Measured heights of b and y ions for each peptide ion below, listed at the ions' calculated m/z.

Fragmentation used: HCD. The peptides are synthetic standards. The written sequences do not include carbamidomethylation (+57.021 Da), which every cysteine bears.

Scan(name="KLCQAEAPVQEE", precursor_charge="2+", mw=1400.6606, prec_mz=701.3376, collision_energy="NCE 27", mz_array=np.array([148.060, 277.103, 401.200, 405.162, 449.726, 499.260, 563.290, 601.283, 627.811, 672.320, 730.355, 801.392, 997.514, 1125.572, 1254.615]), intensity_array=np.array([2200, 2000, 700, 1801, 2000, 600, 700, 4600, 1600, 1200, 2400, 10000, 7402, 3301, 500]), ion=["y1+", "y2+", "b7++", "y3+", "b8++", "b9++", "b10++", "y5+", "b11++", "y6+", "b6+", "b7+", "b9+", "b10+", "b11+"])

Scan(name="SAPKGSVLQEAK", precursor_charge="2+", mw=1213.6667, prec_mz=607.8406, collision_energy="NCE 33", mz_array=np.array([147.113, 159.076, 218.150, 347.193, 434.748, 475.251, 480.280, 499.269, 528.278, 528.806, 564.325, 588.335, 627.346, 687.404, 740.430, 774.436, 831.457, 868.489, 959.552, 997.531, 1056.605, 1068.568]), intensity_array=np.array([1200, 800, 2300, 800, 200, 900, 2900, 100, 100, 10000, 800, 1100, 500, 600, 500, 900, 8101, 300, 2200, 200, 1500, 100]), ion=["y1+", "b2+", "y2+", "y3+", "b9++", "y4+", "y9++", "b10++", "b6+", "y10++", "y11++", "y5+", "b7+", "y6+", "b8+", "y7+", "y8+", "b9+", "y9+", "b10+", "y10+", "b11+"])

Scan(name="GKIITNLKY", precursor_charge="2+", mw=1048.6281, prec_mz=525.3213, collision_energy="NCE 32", mz_array=np.array([182.081, 186.124, 299.208, 310.176, 412.292, 423.260, 496.811, 513.340, 537.303, 627.382, 638.351, 740.466, 751.435, 864.519, 868.561]), intensity_array=np.array([2000, 10000, 4399, 3301, 2000, 800, 300, 300, 1100, 900, 3601, 1600, 5200, 5698, 300]), ion=["y1+", "b2+", "b3+", "y2+", "b4+", "y3+", "y8++", "b5+", "y4+", "b6+", "y5+", "b7+", "y6+", "y7+", "b8+"])

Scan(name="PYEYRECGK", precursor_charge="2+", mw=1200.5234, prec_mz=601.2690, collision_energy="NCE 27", mz_array=np.array([147.113, 204.134, 261.123, 364.165, 390.166, 406.690, 471.211, 552.743, 812.372, 838.373, 941.415, 998.404, 1055.425, 1104.478]), intensity_array=np.array([1899, 2400, 5898, 1899, 3101, 400, 500, 6299, 4600, 600, 10000, 700, 1600, 7002]), ion=["y1+", "y2+", "b2+", "y3+", "b3+", "y6++", "y7++", "y8++", "y6+", "b6+", "y7+", "b7+", "b8+", "y8+"])

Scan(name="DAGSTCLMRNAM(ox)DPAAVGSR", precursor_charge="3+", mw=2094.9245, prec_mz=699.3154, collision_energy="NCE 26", mz_array=np.array([175.119, 187.071, 244.093, 319.172, 329.188, 331.125, 418.241, 432.173, 460.219, 489.278, 560.315, 589.258, 630.809, 657.368, 662.776, 696.330, 720.289, 752.872, 772.395, 832.887, 883.411, 919.430, 926.927, 955.438]), intensity_array=np.array([476, 4285, 2142, 1428, 4048, 1666, 1666, 476, 476, 1904, 714, 2620, 2620, 10000, 714, 5000, 714, 4761, 4048, 7383, 8335, 1666, 2856, 8809]), ion=["y1+", "b2+", "b3+", "y3+", "y7++", "b4+", "y4+", "b5+", "y9++", "y5+", "y6+", "b11++", "y12++", "y7+", "b12++", "y13++", "b13++", "y14++", "y8+", "y15++", "y16++", "y9+", "y17++", "y18++"])

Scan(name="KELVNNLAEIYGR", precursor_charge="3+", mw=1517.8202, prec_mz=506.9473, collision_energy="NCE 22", mz_array=np.array([232.140, 254.648, 319.169, 349.695, 354.687, 371.229, 395.204, 406.237, 441.756, 470.297, 506.277, 508.288, 562.819, 584.340, 637.330, 698.383, 708.367, 811.467, 821.452, 882.504, 1011.547]), intensity_array=np.array([1100, 500, 300, 2500, 700, 300, 3501, 2600, 1000, 500, 1200, 3601, 200, 800, 8599, 8101, 10000, 2300, 300, 1000, 1400]), ion=["y2+", "y4++", "y5++", "b6++", "y6++", "b3+", "y3+", "b7++", "b8++", "b4+", "b9++", "y4+", "b10++", "b5+", "y5+", "b6+", "y6+", "b7+", "y7+", "b8+", "b9+"])